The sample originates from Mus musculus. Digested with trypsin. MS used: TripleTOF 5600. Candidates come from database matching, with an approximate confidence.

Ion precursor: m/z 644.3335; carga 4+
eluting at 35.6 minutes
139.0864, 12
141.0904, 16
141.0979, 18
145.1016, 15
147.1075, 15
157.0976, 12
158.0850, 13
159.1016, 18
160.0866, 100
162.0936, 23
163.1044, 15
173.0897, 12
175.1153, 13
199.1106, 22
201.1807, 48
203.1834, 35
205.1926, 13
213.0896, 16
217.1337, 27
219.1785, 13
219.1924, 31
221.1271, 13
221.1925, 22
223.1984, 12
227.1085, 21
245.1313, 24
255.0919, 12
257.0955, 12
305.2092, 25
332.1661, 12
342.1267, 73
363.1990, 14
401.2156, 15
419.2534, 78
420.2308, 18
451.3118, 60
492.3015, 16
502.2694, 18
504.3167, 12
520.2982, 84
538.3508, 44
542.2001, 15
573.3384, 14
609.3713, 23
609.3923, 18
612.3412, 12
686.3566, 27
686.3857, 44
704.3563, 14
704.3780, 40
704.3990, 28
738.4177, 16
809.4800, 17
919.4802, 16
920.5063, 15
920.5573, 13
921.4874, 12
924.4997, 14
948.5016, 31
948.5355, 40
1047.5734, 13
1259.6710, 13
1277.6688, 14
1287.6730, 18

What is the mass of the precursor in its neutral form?
M = (m/z − 1.00728) × 4 = 2573.305 Da.

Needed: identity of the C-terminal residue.
K (lysine).

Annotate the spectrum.
305.2092: cleaved tag; 342.1267: int(PED); 419.2534: b1; 451.3118: y1; 492.3015: a2; 520.2982: b2; 538.3508: y2; 609.3923: y3; 686.3857: b4-H2O; 704.3780: b4; 738.4177: y4; 809.4800: y5; 920.5063: a6; 924.4997: y6; 948.5016: b6; 1047.5734: b7; 1259.6710: b9-H2O; 1277.6688: b9

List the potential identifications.
[iTRAQ8plex]-NTPSPFVETFPEDAEASK[iTRAQ8plex], very high, 99%